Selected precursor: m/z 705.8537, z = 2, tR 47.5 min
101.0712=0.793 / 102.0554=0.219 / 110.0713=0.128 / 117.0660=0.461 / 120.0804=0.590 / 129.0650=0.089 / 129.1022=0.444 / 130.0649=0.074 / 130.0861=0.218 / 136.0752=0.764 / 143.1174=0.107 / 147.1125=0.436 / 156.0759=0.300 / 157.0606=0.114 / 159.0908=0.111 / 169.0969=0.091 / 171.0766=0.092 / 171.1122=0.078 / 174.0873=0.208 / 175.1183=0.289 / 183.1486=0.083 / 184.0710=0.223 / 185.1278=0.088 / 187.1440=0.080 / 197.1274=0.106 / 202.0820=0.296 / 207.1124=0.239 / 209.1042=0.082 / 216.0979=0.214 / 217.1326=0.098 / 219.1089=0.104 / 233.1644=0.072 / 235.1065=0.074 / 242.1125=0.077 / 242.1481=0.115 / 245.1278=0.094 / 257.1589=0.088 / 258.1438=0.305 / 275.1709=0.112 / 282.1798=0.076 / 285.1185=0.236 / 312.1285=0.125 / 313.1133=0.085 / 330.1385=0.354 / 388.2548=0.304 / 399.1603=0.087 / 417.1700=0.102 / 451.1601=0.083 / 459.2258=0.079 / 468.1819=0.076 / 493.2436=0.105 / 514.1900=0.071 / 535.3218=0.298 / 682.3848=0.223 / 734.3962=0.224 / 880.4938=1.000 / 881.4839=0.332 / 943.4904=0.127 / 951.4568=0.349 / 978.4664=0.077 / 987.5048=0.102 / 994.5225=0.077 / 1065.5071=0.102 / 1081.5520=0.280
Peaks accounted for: 147.1125 -> y1 +K | 275.1709 -> y2 +Q | 388.2548 -> y3 +L | 535.3218 -> y4 +F | 682.3848 -> y5 +F | 880.4938 -> y7 +PT | 994.5225 -> y8 +N | 1081.5520 -> y9 +S | 202.0820 -> b2 +[+57.0215]-SG | 330.1385 -> b3 +Q | 417.1700 -> b4 +S | 129.1022 -> y1-H2O | 130.0861 -> y1-NH3 | 257.1589 -> y2-H2O | 258.1438 -> y2-NH3 | 184.0710 -> b2-H2O | 312.1285 -> b3-H2O | 313.1133 -> b3-NH3 | 399.1603 -> b4-H2O | 514.1900 -> b5-NH3 | 117.0660 -> a1 | 174.0873 -> a2 | 216.0979 -> internal QS | 242.1481 -> internal LQ | 493.2436 -> internal PTFF | 101.0712 -> imm(Q) | 120.0804 -> imm(F)
Plausible peptides:
* [+57.0215]-SGQSNPTFFLQK - 65%

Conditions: Sample from Mus musculus. Biotin-coupled circDmbt1 or control RNA probe bound to avidin magnetic beads, incubated with intestinal crypt protein extract; bound proteins eluted, silver stained and analysed by LC-MS/MS on a Q Exactive. The sample: material: intestinal crypt protein extract; treatment: circDmbt1 RNA probe pull-down; extract: biotin RNA probe pull-down eluate. Protease: trypsin. Acquisition details: instrument Q Exactive, fragmentation HCD.